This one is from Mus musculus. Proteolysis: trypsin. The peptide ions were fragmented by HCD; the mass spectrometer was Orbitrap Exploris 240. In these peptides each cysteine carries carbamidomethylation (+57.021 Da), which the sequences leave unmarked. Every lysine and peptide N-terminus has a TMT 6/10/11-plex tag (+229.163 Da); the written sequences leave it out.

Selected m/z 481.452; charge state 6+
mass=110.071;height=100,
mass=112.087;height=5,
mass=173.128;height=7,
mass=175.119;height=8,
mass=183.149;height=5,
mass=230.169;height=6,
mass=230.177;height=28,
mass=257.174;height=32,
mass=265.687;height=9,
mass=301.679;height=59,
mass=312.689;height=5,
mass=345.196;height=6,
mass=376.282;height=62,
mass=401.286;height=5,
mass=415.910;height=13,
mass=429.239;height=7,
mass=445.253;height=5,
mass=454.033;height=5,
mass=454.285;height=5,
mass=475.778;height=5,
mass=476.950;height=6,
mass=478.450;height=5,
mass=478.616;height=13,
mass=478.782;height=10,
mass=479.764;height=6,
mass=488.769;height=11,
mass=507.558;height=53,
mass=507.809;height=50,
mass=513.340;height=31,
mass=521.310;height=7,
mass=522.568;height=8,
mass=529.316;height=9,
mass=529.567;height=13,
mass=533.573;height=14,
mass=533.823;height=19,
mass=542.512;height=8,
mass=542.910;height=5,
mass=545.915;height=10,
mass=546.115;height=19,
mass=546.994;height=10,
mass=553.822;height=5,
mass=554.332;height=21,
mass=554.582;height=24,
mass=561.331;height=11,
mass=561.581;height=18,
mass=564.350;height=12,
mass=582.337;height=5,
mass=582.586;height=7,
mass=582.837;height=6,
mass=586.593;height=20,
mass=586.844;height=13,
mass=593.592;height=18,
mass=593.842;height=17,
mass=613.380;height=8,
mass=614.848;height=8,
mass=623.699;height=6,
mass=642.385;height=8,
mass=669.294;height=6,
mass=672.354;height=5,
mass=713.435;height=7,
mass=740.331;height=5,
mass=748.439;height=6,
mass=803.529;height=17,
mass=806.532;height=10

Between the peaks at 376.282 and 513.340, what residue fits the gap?
gap=137.058; residue=histidine (H); residue mass=137.059

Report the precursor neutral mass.
2882.668 Da [(m/z − 1.00728) × 6].

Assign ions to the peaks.
y1 at 376.282, y2 at 513.340, y2^2 at 257.174, y3 at 642.385, y5^2 at 429.239, y8^3 at 476.950, y10^3 at 546.994, b3^2 at 301.679, b4^2 at 345.196, b6^2 at 445.253, b7^2 at 488.769, b9^3 at 415.910, y3-18^2 at 312.689, b4-17 at 672.354, b7-18^2 at 479.764, b9-17^2 at 614.848, parent-18^6 at 478.450, parent-17^6 at 478.616, internal SLRP at 454.285, imm. H at 110.071, imm. R-17 at 112.087, parent-17^6 13C at 478.782

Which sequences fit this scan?
RTDSLSSLRPIKVDSQEHK, probability 90%

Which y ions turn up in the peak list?
y1, y2, y3, y5, y8 and y10.

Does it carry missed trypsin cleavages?
Yes: after R1 and K12 (2 in all).

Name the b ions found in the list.
b3, b4, b6, b7 and b9.